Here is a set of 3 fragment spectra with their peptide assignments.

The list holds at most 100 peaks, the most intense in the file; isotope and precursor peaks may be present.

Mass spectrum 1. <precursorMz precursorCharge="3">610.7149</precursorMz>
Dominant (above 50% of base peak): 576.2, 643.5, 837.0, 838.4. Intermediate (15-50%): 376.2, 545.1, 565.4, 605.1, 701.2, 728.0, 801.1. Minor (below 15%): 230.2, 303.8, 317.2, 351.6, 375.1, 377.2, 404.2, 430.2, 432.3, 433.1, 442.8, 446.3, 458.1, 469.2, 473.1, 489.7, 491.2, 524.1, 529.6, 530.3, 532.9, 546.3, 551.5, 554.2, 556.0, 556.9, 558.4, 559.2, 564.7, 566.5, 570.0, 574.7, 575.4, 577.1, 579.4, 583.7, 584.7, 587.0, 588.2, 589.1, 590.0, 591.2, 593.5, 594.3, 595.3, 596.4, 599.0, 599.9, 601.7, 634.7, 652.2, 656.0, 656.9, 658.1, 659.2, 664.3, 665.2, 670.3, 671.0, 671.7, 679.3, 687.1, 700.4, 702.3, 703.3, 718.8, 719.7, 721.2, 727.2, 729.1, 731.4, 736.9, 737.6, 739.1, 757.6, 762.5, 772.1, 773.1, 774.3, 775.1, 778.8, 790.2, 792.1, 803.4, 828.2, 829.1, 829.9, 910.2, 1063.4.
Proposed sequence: (+229.16)-SIDLNK(+229.16)PIDK(+229.16) - 99%
Formula: C74[13C]12H147N16[15N]3O23
Precursor error: -0.1 ppm
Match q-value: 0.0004
Fragment matches: y1 (376.2) | y2 (491.2) | y5++ (529.6) | y7++ (643.5) | y9++ (757.6) | b1 (317.2) | b3 (545.1) | b6++ (565.4) | b8++ (670.3) | b9++ (728.0) | y4 or y8++ (701.2) | y1 iso1 (377.2)

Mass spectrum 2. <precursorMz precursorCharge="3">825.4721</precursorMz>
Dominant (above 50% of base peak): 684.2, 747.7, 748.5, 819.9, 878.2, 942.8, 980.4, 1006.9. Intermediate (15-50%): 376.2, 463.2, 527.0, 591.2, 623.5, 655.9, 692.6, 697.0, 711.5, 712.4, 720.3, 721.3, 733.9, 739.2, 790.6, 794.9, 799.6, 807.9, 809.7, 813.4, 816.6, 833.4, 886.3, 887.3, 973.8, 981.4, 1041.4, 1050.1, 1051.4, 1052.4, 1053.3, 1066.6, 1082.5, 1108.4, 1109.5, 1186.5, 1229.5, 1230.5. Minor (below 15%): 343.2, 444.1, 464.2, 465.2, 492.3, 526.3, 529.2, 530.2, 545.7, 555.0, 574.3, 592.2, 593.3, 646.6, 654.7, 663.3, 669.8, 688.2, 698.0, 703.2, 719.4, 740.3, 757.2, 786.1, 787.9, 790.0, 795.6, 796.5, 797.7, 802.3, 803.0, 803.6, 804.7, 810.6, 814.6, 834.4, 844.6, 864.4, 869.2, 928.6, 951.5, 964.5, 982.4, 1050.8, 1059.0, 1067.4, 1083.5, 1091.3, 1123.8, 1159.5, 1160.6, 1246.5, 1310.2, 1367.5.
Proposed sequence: (+229.16)-IWPLFPVFHQFLEQSK(+229.16) - 99%
Formula: C117[13C]8H182N24[15N]2O26
Precursor error: +0.7 ppm
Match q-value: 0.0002
Fragment matches: y1 (376.2) | y2 (463.2) | y3 (591.2) | y4 (720.3) | y5 (833.4) | y6 (980.4) | y7 (1108.4) | y8++ (623.5) | y9++ (697.0) | y11++ (794.9) | y14++ (973.8) | y15++ (1066.6) | y15+++ (711.5) | b1 (343.2) | b2 (529.2) | b5 (886.3) | b7 (1082.5) | b8 (1229.5) | b9++ (684.2) | b10++ (747.7) | b12++ (878.2) | b13++ (942.8) | b14++ (1006.9) | b15++ (1050.1) | y3-NH3 (574.3) | y14-H2O++ (964.5) | y2 iso1 (464.2) | y3 iso1 (592.2) | y4 iso1 (721.3) | y5 iso1 (834.4) | b5 iso1 (887.3) | y6 iso1 (981.4) | b7 iso1 (1083.5) | y7 iso1 (1109.5)

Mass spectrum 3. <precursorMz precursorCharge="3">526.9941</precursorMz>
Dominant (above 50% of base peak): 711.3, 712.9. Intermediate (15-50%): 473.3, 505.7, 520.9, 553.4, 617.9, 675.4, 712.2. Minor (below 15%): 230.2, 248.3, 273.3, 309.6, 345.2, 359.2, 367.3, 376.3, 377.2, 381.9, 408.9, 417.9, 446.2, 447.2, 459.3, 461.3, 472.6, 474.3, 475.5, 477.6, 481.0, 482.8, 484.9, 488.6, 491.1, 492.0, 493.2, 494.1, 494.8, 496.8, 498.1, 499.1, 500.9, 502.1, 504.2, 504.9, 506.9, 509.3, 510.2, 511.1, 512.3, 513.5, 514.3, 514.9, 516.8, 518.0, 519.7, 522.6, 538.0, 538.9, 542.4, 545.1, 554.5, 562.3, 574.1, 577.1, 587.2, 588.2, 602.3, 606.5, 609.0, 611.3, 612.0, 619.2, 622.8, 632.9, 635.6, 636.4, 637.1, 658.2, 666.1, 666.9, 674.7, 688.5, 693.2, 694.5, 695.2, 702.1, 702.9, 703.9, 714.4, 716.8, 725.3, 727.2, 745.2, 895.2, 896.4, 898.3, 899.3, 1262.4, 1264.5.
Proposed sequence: (+229.16)-DELASTK(+229.16)K(+229.16) - 99%
Formula: C61[13C]12H126N13[15N]3O21
Precursor error: +0.5 ppm
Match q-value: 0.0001
Fragment matches: y1 (376.3) | y2++ (367.3) | y3++ (417.9) | y4++ (461.3) | y5++ (496.8) | y6++ (553.4) | y7++ (617.9) | b1 (345.2) | b3 (587.2) | b4 (658.2) | b7++ (602.3) | y7-H2O++ (609.0) | prec-H2O+++ (520.9) | y1 iso1 (377.2) | b3 iso1 (588.2)

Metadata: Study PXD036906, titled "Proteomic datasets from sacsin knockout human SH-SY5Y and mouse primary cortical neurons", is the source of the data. The sample analysed here came from Mus musculus. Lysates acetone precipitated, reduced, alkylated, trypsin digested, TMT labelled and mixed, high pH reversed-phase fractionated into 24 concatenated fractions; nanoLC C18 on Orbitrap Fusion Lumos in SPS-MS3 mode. The sample was digested using trypsin. Fragmentation | CID. Low-resolution MS/MS; allow 0.5 m/z on fragment masses.